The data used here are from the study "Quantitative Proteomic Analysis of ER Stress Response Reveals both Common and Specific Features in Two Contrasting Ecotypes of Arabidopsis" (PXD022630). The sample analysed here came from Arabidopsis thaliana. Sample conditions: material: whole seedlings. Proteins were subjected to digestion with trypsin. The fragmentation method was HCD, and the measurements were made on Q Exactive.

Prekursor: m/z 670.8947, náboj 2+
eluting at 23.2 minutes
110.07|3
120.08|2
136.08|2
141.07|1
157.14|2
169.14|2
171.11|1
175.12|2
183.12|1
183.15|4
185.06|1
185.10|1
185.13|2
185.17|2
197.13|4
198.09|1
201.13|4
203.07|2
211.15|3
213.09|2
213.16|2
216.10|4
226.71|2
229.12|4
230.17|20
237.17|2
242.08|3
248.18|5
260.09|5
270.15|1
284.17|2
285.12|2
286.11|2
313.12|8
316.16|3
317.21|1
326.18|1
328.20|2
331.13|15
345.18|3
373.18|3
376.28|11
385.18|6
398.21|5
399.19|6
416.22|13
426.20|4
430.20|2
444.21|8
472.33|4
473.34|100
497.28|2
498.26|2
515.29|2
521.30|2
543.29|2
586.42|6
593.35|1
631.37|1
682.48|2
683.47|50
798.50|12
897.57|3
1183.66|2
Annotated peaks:
- 183.15: PL-CO internal
- 185.06: SD-H2O internal
- 185.10: DP-CO internal
- 185.17: LV-CO internal
- 198.09: b3-H2O
- 201.13: DL-CO internal
- 203.07: SD internal
- 211.15: PL internal
- 213.09: DP internal
- 213.16: LV internal
- 216.10: b3
- 229.12: DL internal
- 230.17: whole tag
- 242.08: GSD-H2O internal
- 260.09: GSD internal
- 313.12: b4-H2O
- 316.16: SDL internal
- 326.18: DPL internal
- 328.20: DLV internal
- 331.13: b4
- 373.18: GSDL internal
- 376.28: y1
- 416.22: a5
- 426.20: b5-H2O
- 444.21: b5
- 473.34: y2
- 515.29: a6
- 543.29: b6
- 586.42: y3
- 683.47: y4
- 798.50: y5
- 897.57: y6
Best match: AGSDLVDPLPK[TMT6plex] [high]
PTMs: a TMT 6/10/11-plex tag on K11; Calculated monoisotopic mass: 1339.7550 Da; Error: +14.8 ppm; Matched intensity: 80%; Order not shown by the fragments: A1-S3